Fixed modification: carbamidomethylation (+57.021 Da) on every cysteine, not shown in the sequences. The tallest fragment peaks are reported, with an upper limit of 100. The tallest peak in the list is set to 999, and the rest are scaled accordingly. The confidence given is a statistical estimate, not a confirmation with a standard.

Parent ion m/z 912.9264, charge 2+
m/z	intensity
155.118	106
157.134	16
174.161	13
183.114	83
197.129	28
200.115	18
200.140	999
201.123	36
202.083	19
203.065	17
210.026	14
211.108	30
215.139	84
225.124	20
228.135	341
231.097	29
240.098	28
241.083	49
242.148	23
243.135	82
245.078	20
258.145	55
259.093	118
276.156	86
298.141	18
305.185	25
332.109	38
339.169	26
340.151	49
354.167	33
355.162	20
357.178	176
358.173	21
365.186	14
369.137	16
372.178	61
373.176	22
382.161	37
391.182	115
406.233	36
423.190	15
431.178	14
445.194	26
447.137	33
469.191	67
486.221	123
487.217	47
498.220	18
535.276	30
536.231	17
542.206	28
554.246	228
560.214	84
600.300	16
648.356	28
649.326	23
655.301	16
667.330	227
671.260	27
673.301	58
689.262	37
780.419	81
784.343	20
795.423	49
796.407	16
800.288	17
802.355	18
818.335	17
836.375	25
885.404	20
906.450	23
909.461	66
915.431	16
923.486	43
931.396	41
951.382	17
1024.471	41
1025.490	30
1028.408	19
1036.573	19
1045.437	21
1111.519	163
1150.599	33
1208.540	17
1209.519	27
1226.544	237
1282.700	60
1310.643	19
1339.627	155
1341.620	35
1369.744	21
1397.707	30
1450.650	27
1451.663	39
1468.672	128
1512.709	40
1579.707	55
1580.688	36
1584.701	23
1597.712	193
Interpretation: NIEELDSDEILYDEK
Match probability: 99%
Other possibilities: none in contention
Mods: none | Chemical formula: C78H121N17O33 | Error: +3.8 ppm | Intensity explained: 73% | Bonds covered: 11 of 14 | Precursor neutral mass: 1823.838 Da | Residues the ladder does not order: N1-I2, S7-D8, E14-K15
Assignments: 200.140 [a2], 228.135 [b2], 1226.544 [y10], 554.246 [y4], 667.330 [y5], 1597.712 [y13], 357.178 [b3], 1111.519 [y9], 1339.627 [y11], 1468.672 [y12], 486.221 [b4], 259.093 [int. EE], 391.182 [y3], 276.156 [y2], 215.139 [int. IE-CO], 243.135 [int. IE], 780.419 [y6], 469.191 [b4-NH3], 909.461 [y7], 372.178 [int. IEE], 258.145 [y2-H2O], 1579.707 [y13-H2O], 340.151 [b3-NH3], 241.083 [int. EE-H2O], 1451.663 [y12-H2O 13C], 332.109 [int. SDE], 1580.688 [y13-NH3], 447.137 [int. DSDE], 354.167 [int. IEE-H2O], 211.108 [b2-NH3], 231.097 [int. EE-CO], 1450.650 [y12-H2O], 1209.519 [y10-NH3], 339.169 [b3-H2O], 445.194 [int. ELDS], 649.326 [y5-H2O], 373.176 [y3-H2O], 1045.437 [b9], 245.078 [int. DE], 784.343 [b7-NH3], 225.124 [int. IE-H2O], 1028.408 [b9-NH3], 203.065 [int. DS], 1208.540 [y10-H2O], 536.231 [y4-H2O], 431.178 [int. LDSD]

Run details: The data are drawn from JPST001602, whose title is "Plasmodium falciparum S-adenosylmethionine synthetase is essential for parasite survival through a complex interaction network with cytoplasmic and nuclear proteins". Sample details: organism: Plasmodium falciparum; strain: NF54; extract: streptavidin pull-down of biotinylated proteins; method: nanoLC-MS/MS Orbitrap Exploris 480 DDA positive mode. Protease for the digest: trypsin. The technique used to fragment the peptides was HCD.